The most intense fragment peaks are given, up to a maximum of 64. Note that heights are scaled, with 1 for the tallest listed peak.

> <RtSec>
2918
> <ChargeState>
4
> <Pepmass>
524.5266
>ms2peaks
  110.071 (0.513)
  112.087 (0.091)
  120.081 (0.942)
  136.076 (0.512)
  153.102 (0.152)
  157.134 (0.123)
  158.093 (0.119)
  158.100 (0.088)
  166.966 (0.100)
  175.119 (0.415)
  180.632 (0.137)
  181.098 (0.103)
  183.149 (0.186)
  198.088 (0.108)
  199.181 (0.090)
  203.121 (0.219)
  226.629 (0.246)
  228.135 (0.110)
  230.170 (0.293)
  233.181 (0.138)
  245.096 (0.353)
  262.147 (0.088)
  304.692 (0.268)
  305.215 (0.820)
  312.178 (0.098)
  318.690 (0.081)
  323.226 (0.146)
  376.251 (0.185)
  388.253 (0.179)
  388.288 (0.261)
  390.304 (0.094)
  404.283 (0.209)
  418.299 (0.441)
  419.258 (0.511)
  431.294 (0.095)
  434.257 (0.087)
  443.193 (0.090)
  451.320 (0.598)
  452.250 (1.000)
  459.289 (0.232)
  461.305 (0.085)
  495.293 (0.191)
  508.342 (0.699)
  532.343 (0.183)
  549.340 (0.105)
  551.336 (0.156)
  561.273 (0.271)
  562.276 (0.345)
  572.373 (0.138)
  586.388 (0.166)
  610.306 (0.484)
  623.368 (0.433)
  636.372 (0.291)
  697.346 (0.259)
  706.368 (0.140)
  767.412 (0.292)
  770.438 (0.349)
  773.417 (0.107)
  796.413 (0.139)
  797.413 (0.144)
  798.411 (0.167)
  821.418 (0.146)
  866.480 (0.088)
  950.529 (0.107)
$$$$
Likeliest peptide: [TMTpro]-M[Oxidation]AIMVQSPM[Oxidation]FDGK[TMTpro] (secure, 98%)
Modified residues: a TMTpro tag on the N-terminus, oxidation on M1, oxidation on M9 and a TMTpro tag on K13; Calculated monoisotopic mass: 2094.0809 Da; Precursor mass error: -1.7 ppm; Intensity explained: 39%; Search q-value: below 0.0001; Source protein: Poly [ADP-ribose] polymerase 1 (PARP1, P09874); Protein positions: 35-47; Order not shown by the fragments: A2-I3, Q6-M9
Assignments: 451.320 (y1), 508.342 (y2), 623.368 (y3), 770.438 (y4), 452.250 (b1), 636.372 (b3), 767.412 (b4), 866.480 (b5), 950.529 (y6-CH4SO), 459.289 (b2-CH4SO), 572.373 (b3-CH4SO), 495.293 (a2), 120.081 (imm F), 305.215 (cleaved tag)

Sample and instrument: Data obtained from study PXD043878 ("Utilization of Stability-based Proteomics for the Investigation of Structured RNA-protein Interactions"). Sample: Homo sapiens. Sample details: strain: LNCaP; material: nuclear lysate. Digestion was done with trypsin. These are HCD spectra acquired on Orbitrap Exploris 480.